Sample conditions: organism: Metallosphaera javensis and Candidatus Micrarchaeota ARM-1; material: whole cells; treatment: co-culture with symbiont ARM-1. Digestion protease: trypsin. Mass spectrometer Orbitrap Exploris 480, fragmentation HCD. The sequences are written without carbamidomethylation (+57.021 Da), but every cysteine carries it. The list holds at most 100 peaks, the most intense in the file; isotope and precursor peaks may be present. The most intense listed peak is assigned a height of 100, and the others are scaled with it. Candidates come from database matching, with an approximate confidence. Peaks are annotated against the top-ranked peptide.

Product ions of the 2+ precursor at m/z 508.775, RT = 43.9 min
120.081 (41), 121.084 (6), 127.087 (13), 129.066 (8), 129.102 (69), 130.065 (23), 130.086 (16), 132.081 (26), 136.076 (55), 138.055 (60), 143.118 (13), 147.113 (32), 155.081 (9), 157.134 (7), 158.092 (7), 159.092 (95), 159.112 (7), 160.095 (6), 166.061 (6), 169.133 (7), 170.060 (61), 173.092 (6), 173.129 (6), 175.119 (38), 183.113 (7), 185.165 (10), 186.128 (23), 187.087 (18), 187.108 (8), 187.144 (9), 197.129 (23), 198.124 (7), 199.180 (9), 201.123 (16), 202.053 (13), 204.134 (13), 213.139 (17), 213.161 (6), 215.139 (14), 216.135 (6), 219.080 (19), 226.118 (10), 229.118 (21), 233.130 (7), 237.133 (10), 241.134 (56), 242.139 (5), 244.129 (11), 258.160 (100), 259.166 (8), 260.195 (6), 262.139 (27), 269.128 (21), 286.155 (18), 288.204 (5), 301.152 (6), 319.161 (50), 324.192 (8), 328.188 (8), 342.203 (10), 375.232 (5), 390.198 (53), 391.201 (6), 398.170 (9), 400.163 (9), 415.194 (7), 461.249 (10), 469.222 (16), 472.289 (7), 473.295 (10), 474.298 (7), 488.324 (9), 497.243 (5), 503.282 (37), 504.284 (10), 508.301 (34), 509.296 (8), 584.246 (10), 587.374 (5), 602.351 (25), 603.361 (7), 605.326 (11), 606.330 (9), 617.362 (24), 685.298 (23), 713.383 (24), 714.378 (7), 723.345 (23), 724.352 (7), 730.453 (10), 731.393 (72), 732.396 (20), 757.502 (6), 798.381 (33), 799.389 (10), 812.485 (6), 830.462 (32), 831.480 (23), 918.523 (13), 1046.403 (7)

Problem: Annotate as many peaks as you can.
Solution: 147.113 y1 +K | 262.139 y2 +D | 319.161 y3 +G | 390.198 y4 +A | 503.282 y5 +L | 602.351 y6 +V | 731.393 y7 +E | 830.462 y8 +V | 286.155 b2 +WV | 415.194 b3 +E | 129.102 y1-H2O | 130.086 y1-NH3 | 244.129 y2-H2O | 301.152 y3-H2O | 187.087 y4-NH3^2 | 713.383 y7-H2O | 258.160 a2 | 324.192 int. EVL-H2O | 328.188 int. VEV | 342.203 int. EVL | 159.092 imm. W | 160.095 imm. W 13C | 259.166 a2 13C | 391.201 y4 13C | 504.284 y5 13C | 732.396 y7 13C

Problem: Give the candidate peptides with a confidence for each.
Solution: WVEVLAGDK
Certainty: confident, 99%
Close rivals: nothing close

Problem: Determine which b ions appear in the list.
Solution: b2 and b3.